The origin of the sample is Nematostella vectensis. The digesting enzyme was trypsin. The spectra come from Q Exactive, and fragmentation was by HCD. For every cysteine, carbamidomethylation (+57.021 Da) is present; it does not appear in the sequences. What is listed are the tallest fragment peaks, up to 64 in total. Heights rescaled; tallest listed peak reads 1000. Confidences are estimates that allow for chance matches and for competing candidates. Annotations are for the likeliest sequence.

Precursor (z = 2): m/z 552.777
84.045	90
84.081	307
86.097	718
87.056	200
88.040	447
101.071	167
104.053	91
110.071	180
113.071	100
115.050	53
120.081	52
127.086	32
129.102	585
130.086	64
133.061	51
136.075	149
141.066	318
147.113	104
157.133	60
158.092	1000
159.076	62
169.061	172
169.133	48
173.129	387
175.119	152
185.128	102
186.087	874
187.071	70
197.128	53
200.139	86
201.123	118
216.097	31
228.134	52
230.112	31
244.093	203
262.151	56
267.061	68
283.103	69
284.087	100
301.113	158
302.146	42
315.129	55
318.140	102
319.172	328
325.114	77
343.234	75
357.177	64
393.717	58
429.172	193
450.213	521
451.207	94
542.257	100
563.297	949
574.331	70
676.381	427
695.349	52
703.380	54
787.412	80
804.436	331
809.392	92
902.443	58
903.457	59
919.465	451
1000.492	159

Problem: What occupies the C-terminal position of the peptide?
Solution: Arginine (R)

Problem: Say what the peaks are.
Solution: y1 +R 175.119; y2 +S 262.151; y3 +G 319.172; y4 +M 450.213; y5 +I 563.297; y6 +I 676.381; y7 +Q 804.436; y8 +D 919.465; b2 +NA 186.087; b3 +D 301.113; b4 +Q 429.172; b5 +I 542.257; y3-NH3 302.146; y7-NH3 787.412; y7-H2O++ 393.717; y8-NH3 902.443; b2-NH3 169.061; b3-H2O 283.103; b3-NH3 284.087; a1 87.056; a2 158.092; internal-AD-CO 159.076; internal-AD 187.071; internal-DQ-CO 216.097; internal-DQ 244.093; internal-ADQ 315.129; internal-DQI 357.177; Imm-Q-NH3 84.045; Imm-L/I 86.097; Imm-D 88.040; Imm-Q 101.071; Imm-M 104.053

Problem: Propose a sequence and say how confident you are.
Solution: NADQIIMGSR [firm]

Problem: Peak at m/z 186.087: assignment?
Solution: m/z 186.087 is b2: the first 2 residues (NA), charge 1+.

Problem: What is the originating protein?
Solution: UspA domain-containing protein (NEMVEDRAFT_v1g240837, A7RUT2), residues 116 to 125.

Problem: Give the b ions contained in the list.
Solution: b2, b3, b4 and b5.

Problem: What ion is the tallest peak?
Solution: The peak at m/z 158.092 is a2: the first 2 residues (NA), charge 1+, minus CO.